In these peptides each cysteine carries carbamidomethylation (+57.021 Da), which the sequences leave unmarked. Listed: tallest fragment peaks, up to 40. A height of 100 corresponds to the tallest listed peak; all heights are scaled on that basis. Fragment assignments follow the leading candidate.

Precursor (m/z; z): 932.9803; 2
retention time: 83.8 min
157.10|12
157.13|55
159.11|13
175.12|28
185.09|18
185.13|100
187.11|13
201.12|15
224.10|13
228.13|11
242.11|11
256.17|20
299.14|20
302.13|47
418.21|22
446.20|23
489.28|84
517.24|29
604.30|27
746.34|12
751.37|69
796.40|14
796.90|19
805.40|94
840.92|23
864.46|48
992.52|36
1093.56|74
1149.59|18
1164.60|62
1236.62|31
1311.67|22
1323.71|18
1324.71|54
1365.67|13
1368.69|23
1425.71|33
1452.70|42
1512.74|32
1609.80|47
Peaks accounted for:
* 157.10 = int PS-CO
* 157.13 = a2
* 175.12 = y1
* 185.09 = int PS
* 185.13 = b2
* 201.12 = int SL
* 224.10 = int PSG-H2O
* 242.11 = int PSG
* 256.17 = b3
* 299.14 = int PSGG
* 446.20 = int PSGGF
* 489.28 = y5
* 517.24 = int PSGGFA
* 604.30 = y6
* 751.37 = y7
* 796.40 = y16-H2O 2+
* 796.90 = y16-H2O 2+ M+1
* 805.40 = y16 2+
* 840.92 = y17 2+
* 864.46 = y8
* 992.52 = y9
* 1093.56 = y10
* 1164.60 = y11
* 1311.67 = y12
* 1368.69 = y13
* 1425.71 = y14
* 1512.74 = y15
* 1609.80 = y16
Match: ALAPSGGFATQIFN[Deamidated]GGSLR
Assignment confidence: 0.99
Modified residues: deamidation on N14
Monoisotopic mass: 1863.9479 Da
Mass error: -1.0 ppm
Matched intensity: 78%
Cleavages seen: 14 of 18
From protein: TonB-dependent receptor (MXAN_4746, Q1D365)
Position in protein: 704-722
Organism: Myxococcus xanthus
Precursor neutral mass: 1863.946 Da
Order not fixed by the main ion series: A1-L2, G15-L18

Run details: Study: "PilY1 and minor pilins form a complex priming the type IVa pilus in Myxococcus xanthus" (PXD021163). Sample species: Myxococcus xanthus DK 1622. Sample conditions: strain: DK1622 derivative. Protein cleavage by trypsin. Instrument used: Q Exactive.